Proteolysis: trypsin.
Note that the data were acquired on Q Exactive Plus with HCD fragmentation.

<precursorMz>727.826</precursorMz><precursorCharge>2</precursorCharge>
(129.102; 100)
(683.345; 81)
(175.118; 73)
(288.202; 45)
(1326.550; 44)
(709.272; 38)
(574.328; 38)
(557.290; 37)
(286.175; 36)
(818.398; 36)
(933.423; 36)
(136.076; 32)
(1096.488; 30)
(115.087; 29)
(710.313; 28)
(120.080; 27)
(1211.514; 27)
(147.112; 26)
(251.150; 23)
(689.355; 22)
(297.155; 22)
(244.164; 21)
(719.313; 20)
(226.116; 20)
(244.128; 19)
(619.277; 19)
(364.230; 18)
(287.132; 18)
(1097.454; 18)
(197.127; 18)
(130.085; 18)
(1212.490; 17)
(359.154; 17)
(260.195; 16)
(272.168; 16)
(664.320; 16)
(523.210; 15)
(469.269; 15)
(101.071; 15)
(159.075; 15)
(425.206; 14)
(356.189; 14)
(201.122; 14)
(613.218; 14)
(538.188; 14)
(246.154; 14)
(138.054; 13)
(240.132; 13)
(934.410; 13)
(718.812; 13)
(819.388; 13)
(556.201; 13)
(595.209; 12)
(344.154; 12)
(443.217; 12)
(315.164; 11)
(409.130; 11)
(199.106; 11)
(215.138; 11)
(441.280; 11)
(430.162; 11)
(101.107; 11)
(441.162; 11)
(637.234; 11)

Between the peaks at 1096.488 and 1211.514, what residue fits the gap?
The step is 115.026; aspartate (D) has residue mass 115.027 and matches it.

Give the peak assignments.
175.118 y1 +R; 246.154 y2 +A; 574.328 y5 +SLQ; 689.355 y6 +D; 818.398 y7 +E; 933.423 y8 +D; 1096.488 y9 +Y; 1211.514 y10 +D; 1326.550 y11 +N(+0.98); 244.128 b2 +KN(+0.98); 359.154 b3 +D; 441.162 b7++; 226.116 b2-H2O; 101.107 a1; 718.812 p-H2O++; 719.313 p-NH3++; 101.071 immonium Q; 136.076 immonium Y

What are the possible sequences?
KN(+0.98)DYDEDSLQAR
Estimated confidence: 99%

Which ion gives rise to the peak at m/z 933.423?
The peak at m/z 933.423 is assigned to y8, which represents the last 8 residues (DEDSLQAR), charge 1+.

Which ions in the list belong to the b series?
b2, b3 and b7.